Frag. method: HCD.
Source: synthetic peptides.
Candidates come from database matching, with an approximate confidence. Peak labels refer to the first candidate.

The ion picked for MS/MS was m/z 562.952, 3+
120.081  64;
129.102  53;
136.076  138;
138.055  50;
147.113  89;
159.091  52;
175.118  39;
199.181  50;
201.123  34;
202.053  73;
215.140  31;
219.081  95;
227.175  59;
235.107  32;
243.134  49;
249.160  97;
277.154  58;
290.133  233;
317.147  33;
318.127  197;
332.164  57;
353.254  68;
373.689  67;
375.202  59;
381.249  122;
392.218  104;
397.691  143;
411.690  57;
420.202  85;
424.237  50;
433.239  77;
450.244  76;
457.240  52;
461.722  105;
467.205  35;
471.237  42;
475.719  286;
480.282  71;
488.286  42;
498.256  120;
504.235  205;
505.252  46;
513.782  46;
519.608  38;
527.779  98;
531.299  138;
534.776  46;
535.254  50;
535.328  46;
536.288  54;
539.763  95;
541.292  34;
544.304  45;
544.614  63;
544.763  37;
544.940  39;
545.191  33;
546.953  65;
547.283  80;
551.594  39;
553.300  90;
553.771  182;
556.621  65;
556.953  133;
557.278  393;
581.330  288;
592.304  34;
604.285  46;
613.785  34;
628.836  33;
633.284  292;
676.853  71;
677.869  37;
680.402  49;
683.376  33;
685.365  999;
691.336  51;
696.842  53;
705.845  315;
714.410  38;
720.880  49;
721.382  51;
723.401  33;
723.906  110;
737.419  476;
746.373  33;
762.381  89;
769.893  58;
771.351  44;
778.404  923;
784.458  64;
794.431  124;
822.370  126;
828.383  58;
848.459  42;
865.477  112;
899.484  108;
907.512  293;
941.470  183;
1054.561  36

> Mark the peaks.
y12++ 685.365, y13++ 778.404, y7 737.419, parent-NH3+++ 557.278, y5 581.330, b7++ 475.719, a2 290.133, b2 318.127, imm(Y) 136.076, parent-H2O+++ 556.953, b6 822.370, y8 865.477, YL-CO internal 249.160, y1 147.113, y8++ 433.239, y4 480.282, y12-NH3++ 676.853, imm(F) 120.081, y13-NH3++ 769.893, YL internal 277.154, b6++ 411.690, y1-H2O 129.102, imm(W) 159.091, y8-H2O++ 424.237, y6 680.402, NRSF internal 505.252, b10++ 604.285, y8-NH3 848.459, b9-H2O++ 544.763, b7-NH3++ 467.205, y10-H2O++ 541.292, VT internal 201.123, SF internal 235.107

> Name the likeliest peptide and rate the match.
MWNRSFQGVTGYLK (confident)

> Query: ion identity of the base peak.
Peak m/z 685.365 -> y12++: the last 12 residues (NRSFQGVTGYLK), charge 2+.

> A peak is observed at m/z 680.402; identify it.
m/z 680.402, ion y6, the last 6 residues (VTGYLK), charge 1+.